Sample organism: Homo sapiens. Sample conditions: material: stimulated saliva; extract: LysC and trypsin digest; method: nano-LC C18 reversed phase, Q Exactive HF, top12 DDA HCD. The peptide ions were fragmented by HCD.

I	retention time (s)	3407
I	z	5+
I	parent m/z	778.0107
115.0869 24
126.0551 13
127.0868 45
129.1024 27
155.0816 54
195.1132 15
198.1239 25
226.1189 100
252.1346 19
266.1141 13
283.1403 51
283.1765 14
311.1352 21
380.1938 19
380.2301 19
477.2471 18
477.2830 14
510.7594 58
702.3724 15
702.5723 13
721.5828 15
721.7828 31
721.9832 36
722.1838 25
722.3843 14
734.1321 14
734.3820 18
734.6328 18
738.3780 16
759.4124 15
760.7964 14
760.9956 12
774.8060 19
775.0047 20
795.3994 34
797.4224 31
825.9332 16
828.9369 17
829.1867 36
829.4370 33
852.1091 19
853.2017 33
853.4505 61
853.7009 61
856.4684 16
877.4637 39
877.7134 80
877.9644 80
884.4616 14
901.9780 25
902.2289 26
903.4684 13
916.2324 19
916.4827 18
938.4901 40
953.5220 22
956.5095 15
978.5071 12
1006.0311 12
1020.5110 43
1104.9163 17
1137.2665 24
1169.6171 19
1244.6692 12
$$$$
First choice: PQGPPPPPGKPQGPPPQGGNKPQGPPPPGKPQGPPPQGDK [good, 90%]
Chemical formula: C175H269N51O50 | Precursor error: +2.5 ppm | Backbone bonds with an ion: 15 of 39 | Stretches of unproven order: P1-Q2, P7-K10, P11-Q12, P15-K21, P22-Q23, P25-K30, P31-Q32, P34-K40
Interpreted peaks: 738.3780 (y7); 795.3994 (y8); 1020.5110 (y10); 510.7594 (y10²⁺); 797.4224 (y16²⁺); 825.9332 (y17²⁺); 938.4901 (y19²⁺); 852.1091 (y26³⁺); 884.4616 (y27³⁺); 903.4684 (y28³⁺); 978.5071 (y30³⁺); 1104.9163 (y34³⁺); 1137.2665 (y35³⁺); 1169.6171 (y36³⁺); 721.5828 (y37⁵⁺); 226.1189 (b2); 283.1403 (b3); 380.1938 (b4); 477.2471 (b5); 953.5220 (b10); 1006.0311 (b21²⁺); 129.1024 (y1-H2O); 266.1141 (b3-NH3); 198.1239 (a2); 252.1346 (internal GPP); 283.1765 (internal PGK); 380.2301 (internal PPGK); 477.2830 (internal PPPGK); 721.7828 (y37⁵⁺ isotope); 721.9832 (y37⁵⁺ 2nd isotope); 722.1838 (y37⁵⁺ 3rd isotope)